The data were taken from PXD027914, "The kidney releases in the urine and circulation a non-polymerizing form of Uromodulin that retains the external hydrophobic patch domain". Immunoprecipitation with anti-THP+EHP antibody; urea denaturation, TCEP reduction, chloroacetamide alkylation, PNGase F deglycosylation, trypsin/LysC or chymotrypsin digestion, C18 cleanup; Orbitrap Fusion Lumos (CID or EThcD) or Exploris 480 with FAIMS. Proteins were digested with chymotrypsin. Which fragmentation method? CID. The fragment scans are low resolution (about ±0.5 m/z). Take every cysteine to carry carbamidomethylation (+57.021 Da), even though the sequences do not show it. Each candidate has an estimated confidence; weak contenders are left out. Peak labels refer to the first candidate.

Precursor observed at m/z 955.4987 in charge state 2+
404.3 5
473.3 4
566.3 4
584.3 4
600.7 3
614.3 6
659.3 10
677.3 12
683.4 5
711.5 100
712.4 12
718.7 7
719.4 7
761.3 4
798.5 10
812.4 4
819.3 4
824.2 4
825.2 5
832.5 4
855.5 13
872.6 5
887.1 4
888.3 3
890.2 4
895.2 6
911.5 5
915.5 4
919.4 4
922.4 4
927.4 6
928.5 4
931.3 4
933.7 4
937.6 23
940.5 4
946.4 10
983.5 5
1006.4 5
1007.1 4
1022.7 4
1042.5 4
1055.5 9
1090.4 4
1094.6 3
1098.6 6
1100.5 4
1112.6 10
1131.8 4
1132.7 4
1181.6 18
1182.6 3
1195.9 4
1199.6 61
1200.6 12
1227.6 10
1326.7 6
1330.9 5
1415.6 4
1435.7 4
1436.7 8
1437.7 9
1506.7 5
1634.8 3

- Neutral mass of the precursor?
  1908.983 Da, which is the difference m/z − 1.00728 multiplied by 2.

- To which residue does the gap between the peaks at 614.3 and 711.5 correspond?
  The two peaks differ by 97.2; this matches proline (P), residue mass 97.1.

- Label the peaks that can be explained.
  - y6, 711.5
- b11, 1199.6
- b11-18, 1181.6
- y8, 855.5
- b11 iso1, 1200.6
- y6 iso1, 712.4
- y7, 798.5
- parent-18^2+, 946.4
- b10, 1112.6
- y11, 1227.6
- b9, 1055.5
- y10, 1098.6
- b8, 927.4
- y5, 614.3
- y12, 1326.7
- y3, 404.3
- y9, 983.5
- b6, 683.4
- b14, 1506.7
- b7, 812.4
- b8 iso1, 928.5
- b5-18, 566.3
- b5, 584.3
- b10-18, 1094.6
- b15, 1634.8

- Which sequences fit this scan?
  {"ELEIVVEDQGSPPLQTR": 0.99}